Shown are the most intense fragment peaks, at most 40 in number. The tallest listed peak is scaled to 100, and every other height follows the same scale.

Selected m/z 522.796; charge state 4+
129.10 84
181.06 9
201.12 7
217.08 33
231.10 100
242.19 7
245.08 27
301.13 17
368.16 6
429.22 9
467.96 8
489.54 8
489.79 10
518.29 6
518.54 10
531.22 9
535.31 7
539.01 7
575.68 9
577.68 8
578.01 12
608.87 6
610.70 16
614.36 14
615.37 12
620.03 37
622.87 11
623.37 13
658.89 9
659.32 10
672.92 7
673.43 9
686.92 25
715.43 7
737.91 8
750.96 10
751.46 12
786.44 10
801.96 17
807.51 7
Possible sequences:
#1 DELKKAYRKLALKYHPD (0.90)
#2 DEIKKAYRKLALKYHPD (0.05)
Leucine and isoleucine cannot be told apart here.
Elemental formula: C96H154N26O26; Calculated mass: 2087.1528 Da; Matched intensity: 59%; Precursor neutral mass: 2087.155 Da; Order taken from the database: D1-E2, A6-L10, P16-D17
Annotated peaks for the leading candidate:
129.10 84 none
181.06 9 none
201.12 7 none
217.08 33 a2+
231.10 100 y2+
242.19 7 internal LK
245.08 27 b2+
301.13 17 internal YH
368.16 6 y3+
429.22 9 internal KYH
467.96 8 none
489.54 8 none
489.79 10 none
518.29 6 precursor-H2O++++
518.54 10 precursor-NH3++++
531.22 9 y4+
535.31 7 none
539.01 7 none
575.68 9 none
577.68 8 y14+++
578.01 12 y14+++ M+1
608.87 6 none
610.70 16 none
614.36 14 b5+
615.37 12 y15+++
620.03 37 b15+++
622.87 11 none
623.37 13 b10++
658.89 9 b11++
659.32 10 y5+
672.92 7 none
673.43 9 none
686.92 25 none
715.43 7 b12++
737.91 8 y12++
750.96 10 none
751.46 12 none
786.44 10 none
801.96 17 y13++
807.51 7 none

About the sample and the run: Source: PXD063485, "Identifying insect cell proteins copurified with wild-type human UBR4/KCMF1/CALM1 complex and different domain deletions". Organism: Trichoplusia ni. Experimental condition: strain: High Five cells; material: purified recombinant human UBR4/KCMF1/CALM1 complex with copurified insect proteins; extract: HisTrap affinity and size-exclusion purification. The protease here was Asp-N. Which instrument and fragmentation? Orbitrap Exploris 480 and HCD.